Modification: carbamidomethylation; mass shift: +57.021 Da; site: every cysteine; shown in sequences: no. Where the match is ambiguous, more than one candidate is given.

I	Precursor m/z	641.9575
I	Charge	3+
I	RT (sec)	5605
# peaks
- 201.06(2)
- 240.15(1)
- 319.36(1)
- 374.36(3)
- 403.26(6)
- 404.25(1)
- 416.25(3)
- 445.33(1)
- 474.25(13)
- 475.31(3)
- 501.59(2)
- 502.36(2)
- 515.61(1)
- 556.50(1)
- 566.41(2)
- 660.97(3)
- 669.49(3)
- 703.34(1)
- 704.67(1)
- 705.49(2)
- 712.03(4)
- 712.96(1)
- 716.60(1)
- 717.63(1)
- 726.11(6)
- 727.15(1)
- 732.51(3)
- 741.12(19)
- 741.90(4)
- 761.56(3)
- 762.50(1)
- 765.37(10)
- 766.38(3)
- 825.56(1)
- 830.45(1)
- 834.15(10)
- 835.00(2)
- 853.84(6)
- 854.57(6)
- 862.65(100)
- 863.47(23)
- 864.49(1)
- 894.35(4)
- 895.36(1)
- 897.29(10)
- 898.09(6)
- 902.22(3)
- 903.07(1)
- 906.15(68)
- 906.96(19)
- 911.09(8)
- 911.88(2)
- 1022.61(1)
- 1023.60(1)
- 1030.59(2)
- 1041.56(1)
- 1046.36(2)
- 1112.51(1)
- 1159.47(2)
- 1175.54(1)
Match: ISGWCAHAFEQYANNR
P(correct): 99%
Modifications: only the fixed ones
Formula: C84H118N26O25S
Calculated mass: 1922.8482 Da
Matched intensity: 67%
Observed mass: 1922.851 Da
What each peak is:
- 403.26: y3
- 404.25: y3 isotope
- 416.25: a4
- 474.25: y4
- 475.31: y4 isotope
- 660.97: y11++
- 726.11: b12++
- 741.12: y12++
- 761.56: b13++
- 765.37: y6
- 766.38: y6 isotope
- 834.15: y13++
- 862.65: y14++
- 894.35: y7
- 895.36: y7 isotope
- 897.29: y15-H2O++ or y15-NH3++
- 906.15: y15++

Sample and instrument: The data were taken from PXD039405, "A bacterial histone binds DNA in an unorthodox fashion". Sample details: organism: Bdellovibrio bacteriovorus; material: cells; extract: sucrose gradient top fraction (soluble cytosolic proteins); method: LTQ Orbitrap Velos, CID, 120 min stepped gradient. The digestion used trypsin. Fragmentation mode: CID. Fragments were measured at unit resolution, so match them within 0.5 m/z.